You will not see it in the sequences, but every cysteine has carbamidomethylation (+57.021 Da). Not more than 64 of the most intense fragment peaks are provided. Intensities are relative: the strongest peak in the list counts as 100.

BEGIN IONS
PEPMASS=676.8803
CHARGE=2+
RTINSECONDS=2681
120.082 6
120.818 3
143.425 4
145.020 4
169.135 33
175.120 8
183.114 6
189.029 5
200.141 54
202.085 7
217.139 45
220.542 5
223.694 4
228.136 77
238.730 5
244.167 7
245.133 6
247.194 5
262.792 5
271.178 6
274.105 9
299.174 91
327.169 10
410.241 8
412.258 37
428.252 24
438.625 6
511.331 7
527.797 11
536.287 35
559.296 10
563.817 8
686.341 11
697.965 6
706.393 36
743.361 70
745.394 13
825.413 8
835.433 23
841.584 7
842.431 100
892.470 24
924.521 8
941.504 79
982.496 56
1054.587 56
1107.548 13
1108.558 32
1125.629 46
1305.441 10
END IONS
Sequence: NLALVVGTHSWR
Certainty: high, 99%
Molecular formula: C61H97N19O16 | Precursor mass error: +7.4 ppm | Matched intensity: 58% | Bond coverage: 7 of 11 | Precursor neutral mass: 1351.746 Da | Residues the ladder does not order: N1-L2, T8-W11
Fragment matches:
y1: 175.120
a2: 200.141
b2: 228.136
a3: 271.178
b3: 299.174
b4: 412.258
b5: 511.331
y9^2: 527.797
y5: 686.341
y6: 743.361
y7-NH3: 825.413
y7: 842.431
y8: 941.504
y9: 1054.587
y10: 1125.629

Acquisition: Species sampled: Homo sapiens. Precursor fragmentation: HCD.